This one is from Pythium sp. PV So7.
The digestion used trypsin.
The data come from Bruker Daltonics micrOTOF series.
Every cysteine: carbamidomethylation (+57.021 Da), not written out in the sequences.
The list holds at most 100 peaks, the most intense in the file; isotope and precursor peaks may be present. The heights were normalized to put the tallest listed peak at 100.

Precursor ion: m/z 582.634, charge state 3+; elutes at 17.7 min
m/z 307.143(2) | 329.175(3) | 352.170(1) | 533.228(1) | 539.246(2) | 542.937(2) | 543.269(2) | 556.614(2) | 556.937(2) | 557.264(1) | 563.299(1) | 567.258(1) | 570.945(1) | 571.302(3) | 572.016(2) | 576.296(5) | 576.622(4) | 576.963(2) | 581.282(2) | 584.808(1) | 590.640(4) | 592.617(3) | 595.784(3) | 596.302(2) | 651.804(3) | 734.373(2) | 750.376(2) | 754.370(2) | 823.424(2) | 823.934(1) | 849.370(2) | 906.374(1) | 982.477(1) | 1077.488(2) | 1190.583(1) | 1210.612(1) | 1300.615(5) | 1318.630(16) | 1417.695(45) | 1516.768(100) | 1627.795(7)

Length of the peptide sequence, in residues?
14 residues.

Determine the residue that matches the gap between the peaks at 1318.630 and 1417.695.
The distance between the peaks is 99.065, which fits the residue mass of valine (V), 99.068.

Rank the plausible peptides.
TQVVQILDRCPECK
Certainty: 99%

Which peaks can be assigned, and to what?
  307.143 y2
  849.370 y6
  1077.488 y8
  539.246 y8++
  1190.583 y9
  595.784 y9++
  1318.630 y10
  1417.695 y11
  1516.768 y12
  1300.615 y10-H2O
  750.376 y12-NH3++
  1627.795 y13-NH3
  576.622 prec-H2O+++

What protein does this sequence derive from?
Expansin-like EG45 domain-containing protein (P43SY_006843, A0AAD5LCP8, Pythium insidiosum), residues 94 to 107.

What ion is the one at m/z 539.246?
The peak at m/z 539.246 is the ion y8++, which here means the last 8 residues (LDRCPECK), charge 2+.